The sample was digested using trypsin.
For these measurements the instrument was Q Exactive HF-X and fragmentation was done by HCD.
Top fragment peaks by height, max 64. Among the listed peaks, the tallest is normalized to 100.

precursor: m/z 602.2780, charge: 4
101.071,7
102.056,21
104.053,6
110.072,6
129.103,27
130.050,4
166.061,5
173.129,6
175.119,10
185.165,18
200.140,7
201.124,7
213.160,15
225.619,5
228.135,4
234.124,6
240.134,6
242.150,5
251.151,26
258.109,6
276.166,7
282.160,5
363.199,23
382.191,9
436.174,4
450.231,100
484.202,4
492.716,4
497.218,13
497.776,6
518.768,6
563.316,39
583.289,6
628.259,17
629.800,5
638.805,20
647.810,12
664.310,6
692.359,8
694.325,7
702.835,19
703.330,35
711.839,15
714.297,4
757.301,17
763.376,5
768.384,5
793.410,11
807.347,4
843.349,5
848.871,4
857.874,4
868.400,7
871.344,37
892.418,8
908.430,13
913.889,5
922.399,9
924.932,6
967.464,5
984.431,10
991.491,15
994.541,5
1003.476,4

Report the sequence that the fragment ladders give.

Precursor (4+) at m/z 602.2780: neutral mass 2405.083 Da.

y ions in order from the C-terminus, measured from water plus a proton (19.018):
y1 175.119: +156.101 = R
y2 276.166: +101.047 = T
y3 363.199: +87.033 = S
y4 450.231: +87.032 = S
y5 563.316: +113.085 = L/I
y6 692.359: +129.043 = E
y7 793.410: +101.051 = T
y8 908.430: +115.020 = D
Last y -> MH+ (whole peptide): 1497.66 = a stretch that the mass alone does not identify

b series, read from the N-terminus, starting from a proton (1.007):
b2 251.151: +250.144 = possibly H + L/I (order not shown)
b3 382.191: +131.040 = M
b4 497.218: +115.027 = D
b5 628.259: +131.041 = M
b6 757.301: +129.042 = E
b7 871.344: +114.043 = N
b8 984.431: +113.087 = L/I

Across the two ladders, b 984.431 to the complement of y 908.430: 514.24 = a stretch that the mass alone does not identify

Partial sequence: <gap 250.144>MDMENL<gap 514.24>DTELSSTR. L is written for L/I.

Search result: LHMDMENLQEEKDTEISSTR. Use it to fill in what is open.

250.144 Da is LH, whose residues add up to 250.143.
514.24 Da is QEEK, whose residues add up to 514.239.
Its calculated mass is 2405.084 Da, and the precursor gives 2405.083.

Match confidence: firm
Fragment assignments:
y1 175.119
y2 276.166
y3 363.199
y4 450.231
y4 2+ 225.619
y5 563.316
y5 2+ 282.160
y6 692.359
y7 793.410
y8 908.430
y9 2+ 518.768
y10 2+ 583.289
y11 2+ 647.810
y12 2+ 711.839
y13 2+ 768.384
b2 251.151
b3 382.191
b4 497.218
b5 628.259
b6 757.301
b7 871.344
b7 2+ 436.174
b8 984.431
b8 2+ 492.716
b13 2+ 807.347
b14 2+ 857.874
b15 2+ 922.399
y11-H2O 2+ 638.805
y12-H2O 2+ 702.835
y12-NH3 2+ 703.330
b8-NH3 2+ 484.202
b14-H2O 2+ 848.871
b15-NH3 2+ 913.889
a7 843.349
int IS-CO 173.129
int NL-CO 200.140
int IS 201.124
int NL 228.135
int LQ 242.150
int QE 258.109
Imm-Q 101.071
Imm-E 102.056
Imm-M 104.053
Imm-H 110.072